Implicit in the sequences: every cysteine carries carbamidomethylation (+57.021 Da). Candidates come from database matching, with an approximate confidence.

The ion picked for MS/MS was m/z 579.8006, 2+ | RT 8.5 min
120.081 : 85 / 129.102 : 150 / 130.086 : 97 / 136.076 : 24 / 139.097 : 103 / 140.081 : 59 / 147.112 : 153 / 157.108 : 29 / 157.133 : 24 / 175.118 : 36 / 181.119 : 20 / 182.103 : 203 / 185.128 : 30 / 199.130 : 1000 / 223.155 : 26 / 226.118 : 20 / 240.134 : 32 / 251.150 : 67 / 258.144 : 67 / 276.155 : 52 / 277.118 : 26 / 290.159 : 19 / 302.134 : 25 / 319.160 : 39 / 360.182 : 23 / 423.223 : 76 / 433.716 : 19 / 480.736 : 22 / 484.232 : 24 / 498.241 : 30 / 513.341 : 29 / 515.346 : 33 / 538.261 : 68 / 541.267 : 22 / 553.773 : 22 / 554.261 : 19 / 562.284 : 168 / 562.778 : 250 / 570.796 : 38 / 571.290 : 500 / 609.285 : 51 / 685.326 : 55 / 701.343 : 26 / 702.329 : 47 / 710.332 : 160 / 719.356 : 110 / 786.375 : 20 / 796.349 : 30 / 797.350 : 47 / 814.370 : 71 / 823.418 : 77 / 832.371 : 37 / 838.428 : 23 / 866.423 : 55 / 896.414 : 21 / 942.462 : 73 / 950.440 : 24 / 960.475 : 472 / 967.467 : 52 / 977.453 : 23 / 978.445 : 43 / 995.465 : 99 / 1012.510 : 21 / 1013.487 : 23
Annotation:
imm F 120.081
y1-H2O 129.102
y1-NH3 130.086
y1 147.112
internal HL-CO 223.155
internal HL 251.150
y2-H2O 258.144
y2 276.155
internal EF 277.118
y3 423.223
y8^2+ 480.736
precursor-H2O^2+ 570.796
precursor-NH3^2+ 571.290
y5 609.285
y6 710.332
y7 823.418
y8-H2O 942.462
y8 960.475
Leading candidate: (+42.01)-RHLTGEFEK (prob. 0.90)
PTMs: acetylation on the N-terminus | Mass error: +3.2 ppm | Intensity explained: 41% | Bonds covered: 7 of 8 | Protein match: GTP-binding nuclear protein Ran (RAN, P62826) | Protein positions: 29-37 | Stretches of unproven order: G5-E6

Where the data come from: The sample comes from Homo sapiens. Digestion enzyme: trypsin. Spectra were acquired by HCD fragmentation.